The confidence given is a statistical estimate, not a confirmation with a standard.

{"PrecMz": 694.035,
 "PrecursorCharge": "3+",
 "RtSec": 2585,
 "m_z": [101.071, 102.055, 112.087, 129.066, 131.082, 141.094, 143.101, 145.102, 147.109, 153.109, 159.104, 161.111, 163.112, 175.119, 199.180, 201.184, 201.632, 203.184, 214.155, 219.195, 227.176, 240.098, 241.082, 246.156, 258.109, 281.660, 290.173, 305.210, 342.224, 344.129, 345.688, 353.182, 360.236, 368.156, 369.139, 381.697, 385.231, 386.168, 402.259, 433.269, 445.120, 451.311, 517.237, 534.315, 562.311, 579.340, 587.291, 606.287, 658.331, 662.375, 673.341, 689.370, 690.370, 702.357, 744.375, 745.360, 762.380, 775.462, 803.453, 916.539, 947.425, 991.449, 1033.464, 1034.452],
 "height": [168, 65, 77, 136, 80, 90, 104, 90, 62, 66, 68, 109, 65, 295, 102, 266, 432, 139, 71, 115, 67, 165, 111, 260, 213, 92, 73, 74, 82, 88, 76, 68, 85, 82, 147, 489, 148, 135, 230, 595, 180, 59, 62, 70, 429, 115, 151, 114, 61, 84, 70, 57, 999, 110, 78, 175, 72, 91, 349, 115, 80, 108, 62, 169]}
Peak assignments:
101.071	Imm-Q
102.055	Imm-E
112.087	Imm-R-17
175.119	y1
199.180	IL-28 internal
201.632	y3^2
227.176	IL internal
240.098	EQ-18 internal
246.156	y2
258.109	EQ internal
305.210	cleaved tag
381.697	y7^2
385.231	y3-17
402.259	y3
433.269	b1
517.237	y10-18^2
534.315	a2
562.311	b2
587.291	y5-17
658.331	y6-17
662.375	a3
673.341	b3-17
690.370	b3
744.375	y7-18
745.360	y7-17
762.380	y7
775.462	a4
803.453	b4
916.539	b5
947.425	y9-17
1033.464	y10-18
1034.452	y10-17
Sequence: [+304.2054]-QEQILLSSDSASDRAR (prob. 0.99)
Monoisotopic mass: 2079.0863 Da; Bond coverage: 9 of 15; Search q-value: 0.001; Measured neutral mass: 2079.083 Da; Stretches of unproven order: L6-D9, S10-D13

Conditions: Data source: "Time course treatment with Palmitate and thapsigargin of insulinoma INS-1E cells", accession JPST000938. This sample is of Rattus rattus origin. Protein digestion was performed with trypsin. Instrument: LTQ Orbitrap Velos, HCD.